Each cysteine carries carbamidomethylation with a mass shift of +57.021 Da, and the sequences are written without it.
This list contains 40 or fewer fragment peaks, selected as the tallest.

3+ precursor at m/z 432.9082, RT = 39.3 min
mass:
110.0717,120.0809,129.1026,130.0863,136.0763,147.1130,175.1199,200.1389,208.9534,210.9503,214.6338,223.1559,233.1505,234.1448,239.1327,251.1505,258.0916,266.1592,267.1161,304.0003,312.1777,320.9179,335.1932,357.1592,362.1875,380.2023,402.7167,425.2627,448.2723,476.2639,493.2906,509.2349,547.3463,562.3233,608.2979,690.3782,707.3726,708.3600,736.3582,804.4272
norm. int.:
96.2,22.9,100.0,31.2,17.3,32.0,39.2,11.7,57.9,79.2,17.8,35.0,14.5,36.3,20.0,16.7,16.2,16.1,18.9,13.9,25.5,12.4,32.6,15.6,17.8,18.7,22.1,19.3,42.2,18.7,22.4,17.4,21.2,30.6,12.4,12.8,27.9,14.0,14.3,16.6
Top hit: KHNIPCVLTSK, 0.99
PTMs: only the fixed ones | Calculated mass: 1295.7020 Da | Error: +0.6 ppm | Explained intensity: 53% | Bond coverage: 9 of 10 | Protein: 3-deoxy-D-manno-octulosonate cytidylyltransferase (kdsB, A0AAI8QH08) | Location: 55-65
Matched peaks: 110.0717 imm H, 129.1026 y1-H2O, 130.0863 y1-NH3, 147.1130 y1, 234.1448 y2, 258.0916 PC internal, 266.1592 b2, 335.1932 y3, 357.1592 PCV internal, 362.1875 b3-H2O, 380.2023 b3, 402.7167 y7++, 448.2723 y4, 476.2639 b4-NH3, 493.2906 b4, 547.3463 y5, 707.3726 y6, 804.4272 y7

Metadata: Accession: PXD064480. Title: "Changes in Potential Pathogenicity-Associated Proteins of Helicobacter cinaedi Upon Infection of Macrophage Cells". Sampled organism(s): Helicobacter cinaedi CCUG 18818 = ATCC BAA-847. Sample conditions: strain: ATCC BAA-847. The sample was digested using trypsin. MS/MS acquired on Q Exactive HF.